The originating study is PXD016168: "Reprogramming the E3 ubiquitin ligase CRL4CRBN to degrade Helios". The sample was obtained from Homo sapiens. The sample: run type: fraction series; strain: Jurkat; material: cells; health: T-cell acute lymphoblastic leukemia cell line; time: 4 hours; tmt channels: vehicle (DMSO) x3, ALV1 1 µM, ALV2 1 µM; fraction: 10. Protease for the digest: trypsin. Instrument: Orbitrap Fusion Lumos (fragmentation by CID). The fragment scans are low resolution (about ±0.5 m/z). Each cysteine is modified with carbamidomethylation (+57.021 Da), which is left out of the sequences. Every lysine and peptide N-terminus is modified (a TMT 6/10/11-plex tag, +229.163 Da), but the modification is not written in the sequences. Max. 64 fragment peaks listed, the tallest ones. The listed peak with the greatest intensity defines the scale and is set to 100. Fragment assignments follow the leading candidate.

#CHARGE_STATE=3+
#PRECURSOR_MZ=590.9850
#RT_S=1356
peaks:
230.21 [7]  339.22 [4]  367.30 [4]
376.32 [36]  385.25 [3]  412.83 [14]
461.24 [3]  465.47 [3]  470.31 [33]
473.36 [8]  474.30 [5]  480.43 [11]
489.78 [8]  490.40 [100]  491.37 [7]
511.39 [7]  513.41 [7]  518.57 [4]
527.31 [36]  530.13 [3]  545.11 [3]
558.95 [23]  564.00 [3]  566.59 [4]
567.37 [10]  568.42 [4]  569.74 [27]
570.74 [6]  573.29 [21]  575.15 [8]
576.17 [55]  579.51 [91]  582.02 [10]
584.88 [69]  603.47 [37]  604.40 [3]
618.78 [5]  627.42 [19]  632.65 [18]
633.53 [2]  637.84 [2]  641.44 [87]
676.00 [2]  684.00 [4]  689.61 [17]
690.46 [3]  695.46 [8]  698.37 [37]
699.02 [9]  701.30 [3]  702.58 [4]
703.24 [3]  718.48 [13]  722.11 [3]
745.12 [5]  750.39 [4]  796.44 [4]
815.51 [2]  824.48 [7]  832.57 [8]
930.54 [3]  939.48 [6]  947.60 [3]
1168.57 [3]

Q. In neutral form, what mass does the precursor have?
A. Neutral mass = 3 × (m/z − 1.00728) = 1769.933 Da.

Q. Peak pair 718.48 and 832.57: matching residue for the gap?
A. Measured gap 114.09 versus residue mass 114.04: a match to asparagine (N).

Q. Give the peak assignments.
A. b(1) = 367.30, y(1) = 376.32, b(5) 2+ = 412.83, b(6) 2+ = 470.31, y(2)-NH3 = 473.36, b(2) = 480.43, y(2) = 490.40, y(2) iso1 = 491.37, b(7) 2+ = 527.31, b(3) = 567.37, b(3) iso1 = 568.42, b(8) 2+ = 584.88, y(3) = 603.47, y(3) iso1 = 604.40, b(9)-H2O 2+ = 632.65, b(9) 2+ = 641.44, b(10)-H2O 2+ = 689.61, b(4) = 695.46, b(10) 2+ = 698.37, y(4) = 718.48, y(5)-NH3 = 815.51, b(5) = 824.48, y(5) = 832.57, y(6)-NH3 = 930.54, b(6) = 939.48, y(6) = 947.60, b(8) = 1168.57

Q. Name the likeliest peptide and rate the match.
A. HLSQEDNDLNK (0.99)

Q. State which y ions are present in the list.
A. y1, y2, y3, y4, y5 and y6.

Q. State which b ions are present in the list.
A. b1, b2, b3, b4, b5, b6, b7, b8, b9 and b10.

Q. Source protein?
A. Coiled-coil domain-containing protein 82 (CCDC82, Q8N4S0), residues 129 to 139.